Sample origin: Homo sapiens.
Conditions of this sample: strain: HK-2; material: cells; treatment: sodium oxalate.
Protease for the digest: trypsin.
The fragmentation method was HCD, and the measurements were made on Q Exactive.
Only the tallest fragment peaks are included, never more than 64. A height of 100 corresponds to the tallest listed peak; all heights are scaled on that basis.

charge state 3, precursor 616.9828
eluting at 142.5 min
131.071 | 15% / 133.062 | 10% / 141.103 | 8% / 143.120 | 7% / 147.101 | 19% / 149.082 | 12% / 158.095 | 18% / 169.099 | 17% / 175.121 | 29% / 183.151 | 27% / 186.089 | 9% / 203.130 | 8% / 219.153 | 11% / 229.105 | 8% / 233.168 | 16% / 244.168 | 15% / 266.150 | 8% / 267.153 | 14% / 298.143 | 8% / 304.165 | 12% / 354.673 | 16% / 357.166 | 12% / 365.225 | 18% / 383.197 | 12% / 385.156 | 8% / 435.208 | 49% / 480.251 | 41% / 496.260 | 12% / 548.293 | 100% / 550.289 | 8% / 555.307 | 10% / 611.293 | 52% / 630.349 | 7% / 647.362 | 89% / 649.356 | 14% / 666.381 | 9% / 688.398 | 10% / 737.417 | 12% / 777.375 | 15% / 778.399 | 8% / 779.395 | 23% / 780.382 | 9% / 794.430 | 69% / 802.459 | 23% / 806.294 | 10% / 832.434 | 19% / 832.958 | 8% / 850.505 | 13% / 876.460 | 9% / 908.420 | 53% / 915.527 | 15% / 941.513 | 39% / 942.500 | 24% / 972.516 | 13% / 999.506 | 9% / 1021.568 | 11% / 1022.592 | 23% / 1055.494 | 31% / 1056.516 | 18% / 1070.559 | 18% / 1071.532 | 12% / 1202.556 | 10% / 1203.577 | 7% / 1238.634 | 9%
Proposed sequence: MPPAVDPAEFFVLMER
ID confidence: confident
PTMs: none
Molecular formula: C85H129N19O23S2
Calculated mass: 1847.8950 Da
Error: +17.0 ppm
Bonds covered: 11 of 15
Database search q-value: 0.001
Measured neutral mass: 1847.927 Da
Order not shown by the fragments: M1-P2, P3-V5, P7-A8
Matched peaks: 141.103 (internal PA-CO), 158.095 (y1-NH3), 169.099 (internal PA), 175.121 (y1), 229.105 (b2), 266.150 (internal PPA), 298.143 (internal PAE), 304.165 (y2), 365.225 (internal PPAV), 383.197 (internal PAVD), 435.208 (y3), 480.251 (internal PPAVD), 496.260 (b5), 548.293 (y4), 611.293 (b6), 647.362 (y5), 779.395 (b8), 794.430 (y6), 908.420 (b9), 941.513 (y7), 1055.494 (b10), 1070.559 (y8), 1202.556 (b11), 1238.634 (y10)